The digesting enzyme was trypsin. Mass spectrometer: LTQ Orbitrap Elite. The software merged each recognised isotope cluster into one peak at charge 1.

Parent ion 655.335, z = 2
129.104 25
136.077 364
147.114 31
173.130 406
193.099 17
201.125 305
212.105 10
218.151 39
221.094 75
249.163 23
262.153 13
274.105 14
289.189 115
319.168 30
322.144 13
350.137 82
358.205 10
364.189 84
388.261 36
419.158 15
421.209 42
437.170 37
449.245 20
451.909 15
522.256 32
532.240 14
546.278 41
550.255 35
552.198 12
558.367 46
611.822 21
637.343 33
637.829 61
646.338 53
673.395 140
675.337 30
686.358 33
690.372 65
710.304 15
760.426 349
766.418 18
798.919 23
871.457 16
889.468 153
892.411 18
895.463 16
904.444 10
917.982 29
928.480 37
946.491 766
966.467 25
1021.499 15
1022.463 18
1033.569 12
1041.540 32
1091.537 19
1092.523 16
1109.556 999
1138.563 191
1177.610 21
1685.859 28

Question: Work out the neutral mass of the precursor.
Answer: A neutral mass of 1308.655 Da follows from (m/z − 1.00728) × 2.

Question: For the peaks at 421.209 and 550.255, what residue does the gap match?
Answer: Spacing 129.046 -> glutamate (E), residue mass 129.043.

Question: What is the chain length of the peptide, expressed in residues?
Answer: 13 residues in total.

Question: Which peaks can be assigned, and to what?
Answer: {"147.114": "y1", "218.151": "y2", "289.189": "y3", "388.261": "y4", "558.367": "y6", "673.395": "y7", "760.426": "y8", "889.468": "y9", "946.491": "y10", "1109.556": "y11", "611.822": "y12^2", "201.125": "b2", "364.189": "b3", "421.209": "b4", "550.255": "b5", "1021.499": "b10", "1092.523": "b11", "129.104": "y1-H2O", "871.457": "y9-H2O", "928.480": "y10-H2O", "1091.537": "y11-H2O", "546.278": "y11-H2O^2", "532.240": "b5-H2O", "173.130": "a2", "646.338": "prec-H2O^2", "193.099": "int. YG-CO", "221.094": "int. YG", "274.105": "int. GES", "350.137": "int. YGE", "437.170": "int. YGES", "136.077": "immonium Y"}

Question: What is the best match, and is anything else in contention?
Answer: SLYGESN[+0.9840]GIVAAK, confident

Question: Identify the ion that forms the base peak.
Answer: Ion y11 is the peak at m/z 1109.556: the last 11 residues (YGESNGIVAAK), charge 1+.

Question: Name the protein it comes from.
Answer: Triosephosphate isomerase (A0A0S3IUX1), residues 95 to 107.

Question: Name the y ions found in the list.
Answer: y1, y2, y3, y4, y6, y7, y8, y9, y10, y11 and y12.

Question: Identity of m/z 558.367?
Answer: The m/z 558.367 peak is y6, meaning the last 6 residues (GIVAAK), charge 1+.